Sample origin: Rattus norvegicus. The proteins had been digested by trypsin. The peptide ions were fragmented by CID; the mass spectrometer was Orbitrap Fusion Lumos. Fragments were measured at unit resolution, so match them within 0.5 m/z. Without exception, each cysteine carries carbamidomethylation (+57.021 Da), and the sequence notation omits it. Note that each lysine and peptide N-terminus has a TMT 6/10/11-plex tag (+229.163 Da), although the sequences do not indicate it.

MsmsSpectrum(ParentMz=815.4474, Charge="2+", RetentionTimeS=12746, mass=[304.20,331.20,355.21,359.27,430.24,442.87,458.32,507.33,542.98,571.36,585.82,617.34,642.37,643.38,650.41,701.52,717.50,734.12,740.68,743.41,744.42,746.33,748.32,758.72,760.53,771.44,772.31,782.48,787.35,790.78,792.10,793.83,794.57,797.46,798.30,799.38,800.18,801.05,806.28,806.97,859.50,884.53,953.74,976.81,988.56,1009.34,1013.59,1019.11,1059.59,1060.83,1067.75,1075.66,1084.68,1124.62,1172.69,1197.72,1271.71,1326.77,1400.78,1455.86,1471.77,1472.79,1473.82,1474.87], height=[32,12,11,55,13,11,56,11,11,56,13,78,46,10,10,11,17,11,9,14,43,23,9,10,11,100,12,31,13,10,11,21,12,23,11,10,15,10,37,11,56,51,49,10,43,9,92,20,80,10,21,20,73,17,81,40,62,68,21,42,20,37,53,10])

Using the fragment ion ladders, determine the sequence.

Taking the precursor at m/z 815.4474 with its charge of 2+, we get a neutral mass of 1628.880 Da.

y ladder as read from the C-terminus, with water plus a proton (19.018) as the base:
y2 304.20: +285.18 = a mass that would fit E + R, or V + W
y? 617.34: +313.14 = a gap of unknown composition
y? 746.33: +128.99 = E
y? 859.50: +113.17 = L/I
y? 988.56: +129.06 = E
y? 1059.59: +71.03 = A
y? 1172.69: +113.10 = L/I
y? 1271.71: +99.02 = V
Taking the last y ion from MH+ leaves 358.18 = E with the terminal +229.16

b-ion series, N-terminus onward, starting at 1.007 (a proton):
b1 359.27: +358.26 = E with the terminal +229.16
b2 458.32: +99.05 = V
b3 571.36: +113.04 = L/I
b4 642.37: +71.01 = A
b5 771.44: +129.07 = E
b6 884.53: +113.09 = L/I
b7 1013.59: +129.06 = E
b8 1084.68: +71.09 = A
b9 1197.72: +113.04 = L/I
b10 1326.77: +129.05 = E
b11 1455.86: +129.09 = E
MH+ - H2O - last b ion: 156.02 = R

Peptide matched to the spectrum: EVLAELEALEER, computed mass 1628.882 Da. The steps do not tell L from I, so the letters chosen there are not shown by the ladders.

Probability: 99%
Ion assignments: 304.20 [y2] | 331.20 [a1] | 359.27 [b1] | 430.24 [a2 or y7^2] | 458.32 [b2] | 571.36 [b3] | 617.34 [y5] | 642.37 [b4] | 643.38 [b4 isotope] | 743.41 [a5] | 746.33 [y6] | 771.44 [b5] | 772.31 [b5 isotope] | 806.28 [parent-H2O^2] | 859.50 [y7] | 884.53 [b6] | 988.56 [y8] | 1013.59 [b7] | 1059.59 [y9] | 1084.68 [b8] | 1172.69 [y10] | 1197.72 [b9] | 1271.71 [y11] | 1326.77 [b10] | 1455.86 [b11]